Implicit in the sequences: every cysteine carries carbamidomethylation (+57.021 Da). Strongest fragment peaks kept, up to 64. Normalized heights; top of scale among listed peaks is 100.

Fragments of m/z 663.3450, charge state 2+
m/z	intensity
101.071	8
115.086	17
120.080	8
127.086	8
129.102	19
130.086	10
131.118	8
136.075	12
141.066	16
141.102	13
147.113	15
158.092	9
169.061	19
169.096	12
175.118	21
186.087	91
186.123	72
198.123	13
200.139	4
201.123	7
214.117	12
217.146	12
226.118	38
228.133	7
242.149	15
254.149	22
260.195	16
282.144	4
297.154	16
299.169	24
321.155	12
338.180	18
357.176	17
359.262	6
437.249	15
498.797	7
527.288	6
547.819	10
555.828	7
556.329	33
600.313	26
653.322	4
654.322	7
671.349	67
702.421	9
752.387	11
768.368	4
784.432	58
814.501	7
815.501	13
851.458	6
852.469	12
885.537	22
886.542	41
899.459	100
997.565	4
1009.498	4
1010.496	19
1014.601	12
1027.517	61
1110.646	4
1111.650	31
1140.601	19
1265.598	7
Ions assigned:
899.459: y7
186.087: b2
671.349: y5
1027.517: y8
784.432: y6
600.313: y4
299.169: b3
175.118: y1
169.061: b2-17
1010.496: y8-17
1140.601: y9
338.180: y2
357.176: internal LQD
242.149: internal LQ
437.249: y3
321.155: y2-17
136.075: Imm-Y
158.092: a2
101.071: Imm-Q
228.133: internal NL
654.322: y5-17
282.144: b3-17
200.139: internal NL-28
1009.498: y8-18
First choice: ANLQDIAYVYR
Assignment confidence: almost certain
Modifications: none
Chemical formula: C60H92N16O18
Theoretical neutral mass: 1324.6776 Da
Protein: GTP pyrophosphokinase (IGS65_002275, A0AAX1K3H9)
Protein's organism: Streptococcus mutans
Residues whose order the peaks leave open: A1-N2
Probable co-eluting peptide: NVPQALENVVIK (2+, m/z 662.38): y1 147.113, b2 214.117, y2 260.195, y3 359.262, b7 752.387, y7 814.501, y8 885.537, y10 1110.646

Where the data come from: Biological source: Streptococcus mutans serotype C. Digestion protease: trypsin. Data acquired on Q Exactive HF.